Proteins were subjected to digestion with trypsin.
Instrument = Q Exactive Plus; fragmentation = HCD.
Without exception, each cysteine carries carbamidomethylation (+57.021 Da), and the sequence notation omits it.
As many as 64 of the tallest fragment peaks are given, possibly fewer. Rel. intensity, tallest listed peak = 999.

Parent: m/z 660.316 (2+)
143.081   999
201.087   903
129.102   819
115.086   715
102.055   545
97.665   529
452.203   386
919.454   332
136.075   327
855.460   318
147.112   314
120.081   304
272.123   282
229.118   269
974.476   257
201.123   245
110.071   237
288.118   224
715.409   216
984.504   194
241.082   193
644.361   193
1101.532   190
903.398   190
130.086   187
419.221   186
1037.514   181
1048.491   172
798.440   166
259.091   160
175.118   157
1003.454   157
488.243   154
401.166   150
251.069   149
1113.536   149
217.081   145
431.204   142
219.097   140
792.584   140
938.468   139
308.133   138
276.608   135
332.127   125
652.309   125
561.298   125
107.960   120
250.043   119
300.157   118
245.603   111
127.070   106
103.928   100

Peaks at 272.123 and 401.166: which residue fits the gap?
The gap amounts to 129.043; the matching residue is glutamate (E) at residue mass 129.043.

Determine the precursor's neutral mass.
That works out to 1318.617 Da: (m/z − 1.00728) × 2.

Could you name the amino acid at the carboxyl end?
Alanine (A).

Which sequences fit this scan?
1) AAEEGM[Oxidation]AARVVEA [very high, 99%]

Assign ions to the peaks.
[(143.081, "b2"), (201.087, "y2-H2O"), (115.086, "a2"), (102.055, "imm. E"), (452.203, "b9 2+"), (919.454, "y9"), (855.460, "y9-CH4SO"), (272.123, "b3"), (715.409, "y7"), (984.504, "y10-CH4SO"), (644.361, "y6"), (1101.532, "b11"), (903.398, "b9"), (1048.491, "y10"), (798.440, "y8-CH4SO"), (401.166, "b4"), (219.097, "y2"), (938.468, "b10-CH4SO"), (300.157, "y3-H2O")]

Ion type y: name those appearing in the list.
y2, y6, y7, y9 and y10.

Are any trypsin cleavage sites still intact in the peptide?
1 in total, after R9.

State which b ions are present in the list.
b2, b3, b4, b9 and b11.

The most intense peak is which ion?
m/z 143.081 is assigned as b2, that is, the first 2 residues (AA), charge 1+.